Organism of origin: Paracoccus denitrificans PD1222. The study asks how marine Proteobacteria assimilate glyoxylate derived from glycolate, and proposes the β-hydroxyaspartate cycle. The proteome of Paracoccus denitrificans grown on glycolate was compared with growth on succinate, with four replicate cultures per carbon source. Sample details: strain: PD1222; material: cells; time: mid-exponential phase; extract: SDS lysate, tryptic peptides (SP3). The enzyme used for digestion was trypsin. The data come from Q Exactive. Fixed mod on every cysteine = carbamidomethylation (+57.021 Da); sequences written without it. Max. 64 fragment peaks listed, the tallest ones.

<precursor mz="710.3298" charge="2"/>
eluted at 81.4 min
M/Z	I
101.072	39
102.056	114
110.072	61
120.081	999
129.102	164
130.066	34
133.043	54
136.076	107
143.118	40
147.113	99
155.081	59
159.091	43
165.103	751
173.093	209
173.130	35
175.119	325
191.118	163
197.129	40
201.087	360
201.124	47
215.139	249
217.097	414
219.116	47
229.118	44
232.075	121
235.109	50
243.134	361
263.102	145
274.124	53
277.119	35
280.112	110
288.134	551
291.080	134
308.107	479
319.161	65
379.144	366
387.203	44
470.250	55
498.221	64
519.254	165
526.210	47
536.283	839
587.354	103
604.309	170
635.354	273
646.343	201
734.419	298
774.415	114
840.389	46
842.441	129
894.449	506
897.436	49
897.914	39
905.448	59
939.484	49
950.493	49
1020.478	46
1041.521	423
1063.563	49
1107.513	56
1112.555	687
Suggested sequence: FCAFCVVPYTR 99%
Modifications: only the fixed ones | Molecular formula: C65H94N16O16S2 | Error: -1.7 ppm | Matched intensity: 51% | Bonds covered: 7 of 10 | Protein's organism: Paracoccus denitrificans | Precursor neutral mass: 1418.645 Da | Order not shown by the fragments: F1-C2, P8-T10
Assigned peaks: 120.08 = imm F; 536.28 = y4; 1112.56 = y9; 894.45 = y7; 308.11 = b2; 1041.52 = y8; 379.14 = b3; 175.12 = y1; 734.42 = y6; 635.35 = y5; 519.25 = y4-NH3; 232.08 = internal CA; 280.11 = a2; 136.08 = imm Y; 498.22 = a4; 133.04 = imm C(cam); 526.21 = b4; 197.13 = internal VP